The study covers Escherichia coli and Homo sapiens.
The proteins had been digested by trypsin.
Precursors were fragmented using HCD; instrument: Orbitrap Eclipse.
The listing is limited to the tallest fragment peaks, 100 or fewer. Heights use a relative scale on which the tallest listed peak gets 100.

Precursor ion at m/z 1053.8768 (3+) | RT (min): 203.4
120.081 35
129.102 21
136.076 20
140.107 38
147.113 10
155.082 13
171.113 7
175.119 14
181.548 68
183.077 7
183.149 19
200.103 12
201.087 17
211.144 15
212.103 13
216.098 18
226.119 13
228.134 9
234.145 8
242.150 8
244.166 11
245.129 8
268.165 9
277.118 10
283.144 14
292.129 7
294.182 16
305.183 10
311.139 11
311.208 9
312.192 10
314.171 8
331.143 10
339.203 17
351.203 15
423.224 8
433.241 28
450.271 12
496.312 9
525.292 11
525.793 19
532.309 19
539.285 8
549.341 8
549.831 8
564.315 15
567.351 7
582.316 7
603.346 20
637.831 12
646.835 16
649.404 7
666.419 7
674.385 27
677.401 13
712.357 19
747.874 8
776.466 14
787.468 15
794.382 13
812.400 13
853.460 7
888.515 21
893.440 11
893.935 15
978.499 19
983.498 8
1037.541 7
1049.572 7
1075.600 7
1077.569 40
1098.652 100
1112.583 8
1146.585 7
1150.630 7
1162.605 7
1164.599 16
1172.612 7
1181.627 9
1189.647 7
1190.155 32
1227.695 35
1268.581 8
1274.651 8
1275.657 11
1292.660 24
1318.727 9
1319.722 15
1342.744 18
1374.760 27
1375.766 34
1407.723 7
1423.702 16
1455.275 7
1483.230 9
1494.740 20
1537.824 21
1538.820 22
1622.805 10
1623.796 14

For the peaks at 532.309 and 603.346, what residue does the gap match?
Between the peaks lies a gap of 71.037, matching alanine (A), for which the residue mass is 71.037.

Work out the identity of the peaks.
- 147.11: y1 +K
- 234.15: y2 +S
- 305.18: y3 +A
- 433.24: y5 +GA
- 532.31: y6 +V
- 603.35: y7 +A
- 674.39: y8 +A
- 787.47: y9 +L
- 888.52: y10 +T
- 1098.65: y12 +PL
- 549.83: y12^2
- 1227.70: y13 +E
- 1374.76: y14 +F
- 1537.82: y15 +Y
- 201.09: b2 +AE
- 794.38: b8
- 978.50: b9 +K[Propionyl]
- 1077.57: b10 +V
- 539.29: b10^2
- 1164.60: b11 +S
- 1292.66: b12 +Q
- 646.84: b12^2
- 1423.70: b13 +M
- 712.36: b13^2
- 1494.74: b14 +A
- 747.87: b14^2
- 1622.81: b15 +Q
- 893.44: b16^2 +Y
- 129.10: y1-H2O
- 183.08: b2-H2O
- 1146.59: b11-H2O
- 1274.65: b12-H2O
- 637.83: b12-H2O^2
- 1049.57: a10
- 171.11: LG internal
- 183.15: PL-CO internal
- 200.10: AQ internal
- 211.14: PL internal
- 216.10: SQ internal
- 228.13: AVG internal
- 242.15: QL internal
- 277.12: FE internal
- 283.14: YF-CO internal
- 292.13: QY internal
- 294.18: PLT-H2O internal
- 311.14: YF internal
- 312.19: PLT internal
- 331.14: QMA internal
- 496.31: PLTLA internal
- 567.35: PLTLAA internal
- 120.08: imm(F)
- 136.08: imm(Y)
- 893.94: b16^2 M+1
- 1275.66: b12-H2O M+1
- 1375.77: y14 M+1
- 1538.82: y15 M+1
- 1623.80: b15 M+1

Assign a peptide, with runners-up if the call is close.
AEASQLGHK[Propionyl]VSQMAQYFEPLTLAAVGAASK (good, 90%)

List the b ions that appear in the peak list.
b2, b8, b9, b10, b11, b12, b13, b14, b15 and b16.